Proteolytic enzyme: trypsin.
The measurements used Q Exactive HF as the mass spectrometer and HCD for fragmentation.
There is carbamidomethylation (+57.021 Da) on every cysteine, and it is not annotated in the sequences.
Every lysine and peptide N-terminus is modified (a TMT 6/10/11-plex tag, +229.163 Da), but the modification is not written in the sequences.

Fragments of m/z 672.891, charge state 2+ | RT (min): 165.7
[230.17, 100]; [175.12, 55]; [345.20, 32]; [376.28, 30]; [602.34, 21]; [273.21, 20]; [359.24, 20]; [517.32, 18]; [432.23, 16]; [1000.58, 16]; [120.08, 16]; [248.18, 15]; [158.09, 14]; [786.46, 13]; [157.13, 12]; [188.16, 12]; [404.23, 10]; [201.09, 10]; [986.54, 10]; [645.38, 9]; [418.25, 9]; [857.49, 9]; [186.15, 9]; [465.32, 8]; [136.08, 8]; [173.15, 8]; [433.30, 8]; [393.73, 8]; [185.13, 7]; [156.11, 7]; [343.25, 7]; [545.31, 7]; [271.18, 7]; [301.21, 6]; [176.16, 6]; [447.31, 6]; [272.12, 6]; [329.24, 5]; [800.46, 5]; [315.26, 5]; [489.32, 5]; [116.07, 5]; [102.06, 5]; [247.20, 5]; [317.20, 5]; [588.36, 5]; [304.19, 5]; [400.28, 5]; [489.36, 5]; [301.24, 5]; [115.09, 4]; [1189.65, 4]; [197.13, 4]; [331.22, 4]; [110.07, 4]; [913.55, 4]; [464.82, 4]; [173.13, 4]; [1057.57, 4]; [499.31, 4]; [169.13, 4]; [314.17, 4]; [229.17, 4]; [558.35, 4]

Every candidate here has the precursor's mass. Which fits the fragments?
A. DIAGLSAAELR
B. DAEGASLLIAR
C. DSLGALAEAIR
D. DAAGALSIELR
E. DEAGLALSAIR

DSLGALAEAIR, option C. Counting the matched b and y ions gives 6 for A, 5 for B, 13 for C, 4 for D and 6 for E.

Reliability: 0.99
Ions assigned: 175.12 [y1], 359.24 [y3], 800.46 [y8], 913.55 [y9], 1000.58 [y10], 345.20 [b1], 432.23 [b2], 545.31 [b3], 602.34 [b4], 786.46 [b6], 857.49 [b7], 986.54 [b8], 1057.57 [b9], 158.09 [y1-17], 271.18 [y2-17], 317.20 [a1], 404.23 [a2], 517.32 [a3], 272.12 [internal-AEA], 314.17 [internal-LAE], 102.06 [immonium E], 230.17 [cleaved tag]